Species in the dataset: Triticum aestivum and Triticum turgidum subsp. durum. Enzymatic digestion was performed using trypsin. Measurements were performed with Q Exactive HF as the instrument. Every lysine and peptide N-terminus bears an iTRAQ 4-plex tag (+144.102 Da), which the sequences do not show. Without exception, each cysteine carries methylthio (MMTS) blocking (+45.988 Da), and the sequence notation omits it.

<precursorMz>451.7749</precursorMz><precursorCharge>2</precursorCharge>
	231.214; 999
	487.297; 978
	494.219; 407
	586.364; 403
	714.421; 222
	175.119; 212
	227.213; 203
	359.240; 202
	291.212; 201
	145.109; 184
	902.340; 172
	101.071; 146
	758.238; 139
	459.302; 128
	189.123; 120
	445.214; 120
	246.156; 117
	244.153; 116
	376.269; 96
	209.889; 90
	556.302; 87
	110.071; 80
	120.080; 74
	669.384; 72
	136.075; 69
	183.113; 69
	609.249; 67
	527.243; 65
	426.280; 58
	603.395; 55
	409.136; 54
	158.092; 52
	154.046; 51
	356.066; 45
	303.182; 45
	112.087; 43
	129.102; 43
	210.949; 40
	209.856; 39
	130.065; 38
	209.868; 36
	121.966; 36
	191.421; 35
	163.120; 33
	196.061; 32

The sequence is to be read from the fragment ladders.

Precursor m/z = 451.7749, charge = 2+, neutral mass = 901.535 Da.

The b-ion series, read from the N-terminus, with a start of 1.007 (one proton):
b1 246.156: +245.149 = T with the terminal +144.10
b2 359.240: +113.084 = L/I
b3 487.297: +128.057 = Q
b4 586.364: +99.067 = V
b5 714.421: +128.057 = Q
Taking water and the last b ion from MH+ leaves 170.11 = a gap that fits A + V, or G + L/I (order open)

Together the steps give TLQVQ<170.11>, with each open stretch written as its mass. Mass does not tell L from I, so L stands for either.

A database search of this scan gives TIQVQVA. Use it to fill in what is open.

170.11: VA, 170.106 by calculation
The whole peptide comes to 901.535 Da, against 901.535 measured.

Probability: 0.95
Peaks accounted for:
ion	m/z
b3	487.297
b4	586.364
b5	714.421
b2	359.240
intact tag	145.109
immonium Q	101.071
a3	459.302
y2	189.123
b1	246.156